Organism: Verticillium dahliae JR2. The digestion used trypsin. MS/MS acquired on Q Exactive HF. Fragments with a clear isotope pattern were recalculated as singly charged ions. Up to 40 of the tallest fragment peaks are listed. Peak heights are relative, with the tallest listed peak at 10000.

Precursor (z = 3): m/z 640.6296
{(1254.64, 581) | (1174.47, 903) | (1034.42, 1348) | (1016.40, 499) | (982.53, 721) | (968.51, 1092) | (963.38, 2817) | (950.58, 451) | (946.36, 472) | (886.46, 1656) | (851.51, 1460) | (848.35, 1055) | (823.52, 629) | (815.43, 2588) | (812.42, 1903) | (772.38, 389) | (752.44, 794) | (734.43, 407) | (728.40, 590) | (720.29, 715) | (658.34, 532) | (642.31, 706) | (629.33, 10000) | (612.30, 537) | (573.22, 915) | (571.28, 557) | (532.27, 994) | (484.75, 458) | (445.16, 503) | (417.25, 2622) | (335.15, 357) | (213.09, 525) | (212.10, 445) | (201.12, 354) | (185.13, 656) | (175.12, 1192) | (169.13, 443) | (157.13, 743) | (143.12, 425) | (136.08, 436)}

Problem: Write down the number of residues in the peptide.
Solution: It has 16 residues.

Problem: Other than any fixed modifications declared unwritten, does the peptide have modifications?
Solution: Yes, this peptide carries carbamidomethylation on C1 and deamidation on N7.

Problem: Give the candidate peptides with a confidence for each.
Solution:
1) C[+57.0215]FHQFQN[+0.9840]AASVPDLER (98%)

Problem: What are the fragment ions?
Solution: 175.12 [y1], 213.09 [internal-PD], 417.25 [y3], 445.16 [b3], 532.27 [y4], 573.22 [b4], 612.30 [y5-NH3], 629.33 [y5], 720.29 [b5], 728.40 [y6], 815.43 [y7], 848.35 [b6], 886.46 [y8], 946.36 [b7-NH3], 963.38 [b7], 1016.40 [b8-H2O], 1034.42 [b8], 1174.47 [b10-H2O]

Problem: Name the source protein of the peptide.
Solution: ATP-dependent RNA helicase DOB1 (BJF96_g3877, A0AA44WN79), residues 630 to 645 (not unique: other genes encoding it, 1).